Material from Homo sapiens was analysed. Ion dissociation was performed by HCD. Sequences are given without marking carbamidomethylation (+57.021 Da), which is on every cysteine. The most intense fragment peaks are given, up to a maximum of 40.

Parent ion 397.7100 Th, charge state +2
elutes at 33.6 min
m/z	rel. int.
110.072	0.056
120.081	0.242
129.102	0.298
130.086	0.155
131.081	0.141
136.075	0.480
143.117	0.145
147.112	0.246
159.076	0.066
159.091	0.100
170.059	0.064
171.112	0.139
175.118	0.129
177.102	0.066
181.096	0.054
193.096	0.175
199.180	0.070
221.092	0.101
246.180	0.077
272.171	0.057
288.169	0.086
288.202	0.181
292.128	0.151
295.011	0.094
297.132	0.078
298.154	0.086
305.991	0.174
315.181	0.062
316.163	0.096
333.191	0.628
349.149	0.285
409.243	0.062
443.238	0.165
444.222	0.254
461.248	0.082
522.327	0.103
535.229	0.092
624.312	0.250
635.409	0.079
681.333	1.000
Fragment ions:
ion	m/z
y1+ +K	147.112
y2+ +W	333.191
y3+ +Q	461.248
y4+ +Y	624.312
y5+ +G	681.333
b2+ +LG	171.112
y1-H2O+	129.102
y1-NH3+	130.086
y2-H2O+	315.181
y3-H2O+	443.238
b3-H2O+	316.163
b4-H2O+	444.222
a2+	143.117
internal-GY-CO	193.096
internal-GY	221.092
internal-YQ	292.128
internal-GYQ	349.149
internal-GYQW	535.229
Imm-Y	136.075
Imm-W	159.091
Call: LGYQWK [99%]
PTMs: none; Elemental formula: C39H55N9O9; Error: -8.6 ppm; Order not fixed by the main ion series: none